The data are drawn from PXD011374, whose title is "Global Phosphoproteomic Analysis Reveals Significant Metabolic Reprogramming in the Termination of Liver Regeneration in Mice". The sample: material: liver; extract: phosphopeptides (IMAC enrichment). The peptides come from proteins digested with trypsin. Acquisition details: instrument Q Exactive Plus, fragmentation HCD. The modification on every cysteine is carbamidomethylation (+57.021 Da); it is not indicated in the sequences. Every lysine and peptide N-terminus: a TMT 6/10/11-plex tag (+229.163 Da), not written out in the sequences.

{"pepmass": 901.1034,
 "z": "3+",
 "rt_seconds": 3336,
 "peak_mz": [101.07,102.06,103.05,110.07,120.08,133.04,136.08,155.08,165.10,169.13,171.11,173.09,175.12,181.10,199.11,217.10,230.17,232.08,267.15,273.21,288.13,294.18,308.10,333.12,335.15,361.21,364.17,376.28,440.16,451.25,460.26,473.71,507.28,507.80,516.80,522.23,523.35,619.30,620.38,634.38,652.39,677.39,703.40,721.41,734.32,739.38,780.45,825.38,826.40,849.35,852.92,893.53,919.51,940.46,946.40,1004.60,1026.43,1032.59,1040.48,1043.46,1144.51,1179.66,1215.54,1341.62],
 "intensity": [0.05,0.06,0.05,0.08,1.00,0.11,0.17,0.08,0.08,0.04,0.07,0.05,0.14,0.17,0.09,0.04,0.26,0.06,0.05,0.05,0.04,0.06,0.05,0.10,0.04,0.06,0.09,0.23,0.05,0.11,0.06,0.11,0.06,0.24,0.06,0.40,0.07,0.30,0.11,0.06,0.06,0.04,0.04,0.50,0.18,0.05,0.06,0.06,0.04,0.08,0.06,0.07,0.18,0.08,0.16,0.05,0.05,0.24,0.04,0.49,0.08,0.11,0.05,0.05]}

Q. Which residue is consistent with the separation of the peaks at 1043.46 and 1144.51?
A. That is a gap of 101.05, so it matches threonine (T) (residue mass 101.05).

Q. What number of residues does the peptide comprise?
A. It has 21 residues.

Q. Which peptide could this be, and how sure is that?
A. YNLTPTIFFCATPPDDGNLCR
Probability correct: 0.99

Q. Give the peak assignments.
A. 120.08 = immonium F, 721.41 = b(4), 1043.46 = y(9), 522.23 = y(9) 2+, 619.30 = y(5), 230.17 = intact tag, 1032.59 = b(7), 919.51 = b(6), 734.32 = y(6), 181.10 = TP-H2O internal, 136.08 = immonium Y, 946.40 = y(8), 175.12 = y(1), 1179.66 = b(8), 133.04 = immonium C(cam), 473.71 = y(8) 2+, 333.12 = CAT internal, 199.11 = TP internal, 1144.51 = y(10), 849.35 = y(7), 155.08 = AT-H2O internal, 171.11 = TP-CO internal, 507.28 = b(2), 232.08 = CA internal, 173.09 = AT internal, 308.10 = FC internal, 1215.54 = y(11), 1004.60 = a(7), 1026.43 = y(9)-NH3, 703.40 = b(4)-H2O, 335.15 = y(2)